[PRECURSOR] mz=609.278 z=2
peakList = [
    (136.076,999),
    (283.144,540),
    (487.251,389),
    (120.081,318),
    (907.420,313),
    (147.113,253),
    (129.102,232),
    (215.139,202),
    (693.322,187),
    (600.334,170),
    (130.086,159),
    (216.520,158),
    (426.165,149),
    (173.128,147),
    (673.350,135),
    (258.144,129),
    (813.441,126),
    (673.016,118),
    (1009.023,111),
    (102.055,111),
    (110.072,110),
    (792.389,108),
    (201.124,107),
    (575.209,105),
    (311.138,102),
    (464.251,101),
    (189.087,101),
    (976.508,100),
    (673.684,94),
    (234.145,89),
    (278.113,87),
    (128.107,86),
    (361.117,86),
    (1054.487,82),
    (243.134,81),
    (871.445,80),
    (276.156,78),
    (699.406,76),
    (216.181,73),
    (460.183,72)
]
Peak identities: y1 +K (147.113) | y2 +S (234.145) | y7 (693.322) | y8 +V (792.389) | y9 +D (907.420) | y10 +F (1054.487) | b2 +YF (311.138) | b3 +D (426.165) | y1-H2O (129.102) | y1-NH3 (130.086) | a2 (283.144) | int AVS (258.144) | int CADA (361.117) | F immonium (120.081) | Y immonium (136.076)
Rank 1: YFDVCADAVSK
Assignment confidence: very high
Cleavages seen: 6 of 10
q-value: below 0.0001
From protein: Ceramide transfer protein (Cert1, Q9EQG9)
Residues: 181-191
Measured neutral mass: 1216.541 Da
Residues the ladder does not order: C5-V9

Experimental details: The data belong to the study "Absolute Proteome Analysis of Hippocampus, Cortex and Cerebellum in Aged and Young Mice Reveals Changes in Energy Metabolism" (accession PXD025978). The sample comes from Mus musculus. The sample: strain: C57BL/10J; extract: SDS lysate, MED FASP LysC and trypsin digest. The proteins were cleaved with trypsin. Instrument and fragmentation method: Q Exactive HF, HCD.